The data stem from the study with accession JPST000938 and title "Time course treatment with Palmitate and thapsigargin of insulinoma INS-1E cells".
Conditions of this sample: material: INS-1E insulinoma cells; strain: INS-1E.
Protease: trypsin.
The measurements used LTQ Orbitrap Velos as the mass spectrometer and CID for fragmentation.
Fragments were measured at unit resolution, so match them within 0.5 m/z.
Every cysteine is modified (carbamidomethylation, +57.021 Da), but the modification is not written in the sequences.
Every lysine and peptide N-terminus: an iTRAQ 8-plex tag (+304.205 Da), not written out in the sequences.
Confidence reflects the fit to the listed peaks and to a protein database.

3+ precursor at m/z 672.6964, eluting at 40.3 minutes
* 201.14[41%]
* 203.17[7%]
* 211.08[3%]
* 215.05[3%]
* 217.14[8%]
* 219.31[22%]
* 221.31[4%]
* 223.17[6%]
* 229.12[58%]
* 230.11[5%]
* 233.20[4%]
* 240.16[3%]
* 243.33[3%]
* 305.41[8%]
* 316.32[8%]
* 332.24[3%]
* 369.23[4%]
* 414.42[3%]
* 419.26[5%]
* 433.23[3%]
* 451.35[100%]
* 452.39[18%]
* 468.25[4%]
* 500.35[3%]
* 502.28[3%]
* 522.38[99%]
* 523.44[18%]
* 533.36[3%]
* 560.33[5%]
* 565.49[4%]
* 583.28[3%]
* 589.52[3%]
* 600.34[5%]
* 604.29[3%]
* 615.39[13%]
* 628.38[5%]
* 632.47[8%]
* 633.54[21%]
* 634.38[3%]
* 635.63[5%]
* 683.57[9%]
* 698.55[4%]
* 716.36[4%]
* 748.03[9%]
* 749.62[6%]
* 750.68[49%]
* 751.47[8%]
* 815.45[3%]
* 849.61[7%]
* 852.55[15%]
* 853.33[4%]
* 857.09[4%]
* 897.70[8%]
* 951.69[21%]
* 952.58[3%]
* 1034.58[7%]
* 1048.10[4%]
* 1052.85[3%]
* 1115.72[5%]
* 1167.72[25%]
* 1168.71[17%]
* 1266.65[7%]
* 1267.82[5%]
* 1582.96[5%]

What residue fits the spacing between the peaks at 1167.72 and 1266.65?
The match is valine (V): gap 98.93, residue mass 99.07.

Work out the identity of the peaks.
y1 at 451.35 | y2 at 522.38 | y4 at 750.68 | y5 at 849.61 | y7++ at 533.36 | y8++ at 583.28 | b2 at 565.49 | b5 at 852.55 | b6 at 951.69 | b8 at 1167.72 | b9 at 1266.65 | b10++ at 683.57 | b11++ at 748.03 | y3-H2O at 633.54 | b7-H2O at 1034.58 | y2 isotope at 523.44 | y3-H2O isotope at 634.38 | b6 isotope at 952.58 | b8 isotope at 1168.71 | b9 isotope at 1267.82

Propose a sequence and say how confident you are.
M(ox)LDGDVTDVVEAK
Reliability: secure, 99%
Not ruled out: none in contention

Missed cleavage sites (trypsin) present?
None.